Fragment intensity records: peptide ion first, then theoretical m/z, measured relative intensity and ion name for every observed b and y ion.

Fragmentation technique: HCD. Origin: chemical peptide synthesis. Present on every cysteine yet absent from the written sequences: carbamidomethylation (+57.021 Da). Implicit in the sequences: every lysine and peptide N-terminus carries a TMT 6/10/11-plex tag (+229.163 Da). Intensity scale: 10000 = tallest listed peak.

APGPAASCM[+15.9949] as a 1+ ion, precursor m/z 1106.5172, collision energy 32
productMz=301.207, intensity=7402, assignment=b1; productMz=326.084, intensity=400, assignment=y2; productMz=398.260, intensity=800, assignment=b2; productMz=413.116, intensity=400, assignment=y3
productMz=455.282, intensity=2200, assignment=b3; productMz=484.153, intensity=600, assignment=y4; productMz=552.334, intensity=200, assignment=b4; productMz=623.371, intensity=3201, assignment=b5
productMz=652.243, intensity=2200, assignment=y6; productMz=694.409, intensity=3799, assignment=b6; productMz=709.264, intensity=800, assignment=y7; productMz=781.441, intensity=3000, assignment=b7
productMz=806.317, intensity=10000, assignment=y8; productMz=941.471, intensity=1801, assignment=b8

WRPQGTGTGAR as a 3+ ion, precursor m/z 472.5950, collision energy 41
productMz=175.119, intensity=10000, assignment=y1; productMz=246.156, intensity=400, assignment=y2; productMz=286.679, intensity=900, assignment=b2 2+; productMz=303.178, intensity=700, assignment=y3
productMz=404.225, intensity=500, assignment=y4; productMz=416.250, intensity=1500, assignment=b1; productMz=422.717, intensity=300, assignment=y9 2+; productMz=461.247, intensity=2100, assignment=y5
productMz=478.269, intensity=300, assignment=b6 2+; productMz=500.768, intensity=600, assignment=y10 2+; productMz=506.780, intensity=1000, assignment=b7 2+; productMz=557.304, intensity=1500, assignment=b8 2+
productMz=562.294, intensity=1300, assignment=y6; productMz=585.815, intensity=2000, assignment=b9 2+; productMz=619.316, intensity=2900, assignment=y7; productMz=621.333, intensity=800, assignment=b10 2+
productMz=669.403, intensity=500, assignment=b3; productMz=747.374, intensity=800, assignment=y8; productMz=844.427, intensity=3799, assignment=y9

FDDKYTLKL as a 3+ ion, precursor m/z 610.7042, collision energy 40
productMz=377.239, intensity=2400, assignment=b1; productMz=482.779, intensity=1200, assignment=b4 2+; productMz=489.360, intensity=4800, assignment=y2; productMz=492.266, intensity=6899, assignment=b2
productMz=564.310, intensity=1400, assignment=b5 2+; productMz=602.444, intensity=2900, assignment=y3; productMz=607.292, intensity=10000, assignment=b3; productMz=612.410, intensity=8101, assignment=y6 2+
productMz=614.834, intensity=2300, assignment=b6 2+; productMz=669.924, intensity=2700, assignment=y7 2+; productMz=671.376, intensity=1200, assignment=b7 2+; productMz=703.492, intensity=2600, assignment=y4
productMz=727.437, intensity=1400, assignment=y8 2+; productMz=866.555, intensity=1801, assignment=y5; productMz=1127.614, intensity=300, assignment=b5

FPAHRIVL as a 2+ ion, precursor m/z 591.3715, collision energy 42
productMz=132.102, intensity=208, assignment=y1; productMz=231.170, intensity=2084, assignment=y2; productMz=341.697, intensity=2291, assignment=b4 2+; productMz=377.239, intensity=9790, assignment=b1
productMz=419.748, intensity=5625, assignment=b5 2+; productMz=474.291, intensity=1250, assignment=b2; productMz=476.290, intensity=1250, assignment=b6 2+; productMz=500.355, intensity=1459, assignment=y4
productMz=525.824, intensity=625, assignment=b7 2+; productMz=545.328, intensity=9790, assignment=b3; productMz=637.414, intensity=1042, assignment=y5; productMz=682.387, intensity=2291, assignment=b4
productMz=708.452, intensity=833, assignment=y6; productMz=805.504, intensity=10000, assignment=y7